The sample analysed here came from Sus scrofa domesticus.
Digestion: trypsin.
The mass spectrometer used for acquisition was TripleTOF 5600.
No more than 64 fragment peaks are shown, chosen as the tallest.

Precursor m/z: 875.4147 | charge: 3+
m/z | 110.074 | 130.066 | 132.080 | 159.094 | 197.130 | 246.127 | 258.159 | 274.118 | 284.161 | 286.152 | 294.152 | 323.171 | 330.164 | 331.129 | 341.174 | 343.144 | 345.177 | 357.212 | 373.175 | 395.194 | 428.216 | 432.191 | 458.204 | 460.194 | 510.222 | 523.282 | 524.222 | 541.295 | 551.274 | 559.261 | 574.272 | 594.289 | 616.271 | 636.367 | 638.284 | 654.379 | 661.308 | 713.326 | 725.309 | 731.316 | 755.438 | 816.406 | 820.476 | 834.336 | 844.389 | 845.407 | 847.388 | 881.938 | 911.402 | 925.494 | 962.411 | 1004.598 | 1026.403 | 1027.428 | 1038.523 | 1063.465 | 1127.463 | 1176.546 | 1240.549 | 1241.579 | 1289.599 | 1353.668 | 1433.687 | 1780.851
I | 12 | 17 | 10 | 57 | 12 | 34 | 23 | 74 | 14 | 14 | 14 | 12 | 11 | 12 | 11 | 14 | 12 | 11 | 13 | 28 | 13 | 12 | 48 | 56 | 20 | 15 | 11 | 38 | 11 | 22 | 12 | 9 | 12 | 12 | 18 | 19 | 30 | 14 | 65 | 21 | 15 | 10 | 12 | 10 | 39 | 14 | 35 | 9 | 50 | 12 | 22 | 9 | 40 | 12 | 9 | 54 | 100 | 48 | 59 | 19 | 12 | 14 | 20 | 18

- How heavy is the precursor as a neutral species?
  By the relation M = (m/z − 1.00728) × 3, M is 2623.222 Da.

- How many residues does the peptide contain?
  23 residues in total.

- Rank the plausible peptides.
  SWWVGDIPVSGSLLTDWSQDTM[Oxidation]K (prob. 0.99)

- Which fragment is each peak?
  immonium W at 159.09; a(2)+ at 246.13; internal WV-CO at 258.16; b(2)+ at 274.12; internal PVS at 284.16; internal WV at 286.15; y(2)+ at 294.15; internal LTD at 330.16; internal SGSL at 345.18; y(3)+ at 395.19; internal PVSGS at 428.22; internal WVGD at 458.20; b(3)+ at 460.19; y(4)+ at 510.22; internal PVSGSL at 541.30; b(4)+ at 559.26; y(5)+ at 638.28; y(6)-CH4SO+ at 661.31; y(6)+ at 725.31; b(6)+ at 731.32; a(7)+ at 816.41; b(7)+ at 844.39; y(7)-CH4SO+ at 847.39; y(7)+ at 911.40; y(8)+ at 1026.40; y(9)-CH4SO+ at 1063.47; y(9)+ at 1127.46; y(10)-CH4SO+ at 1176.55; y(10)+ at 1240.55; y(13)-CH4SO+ at 1433.69; y(16)+ at 1780.85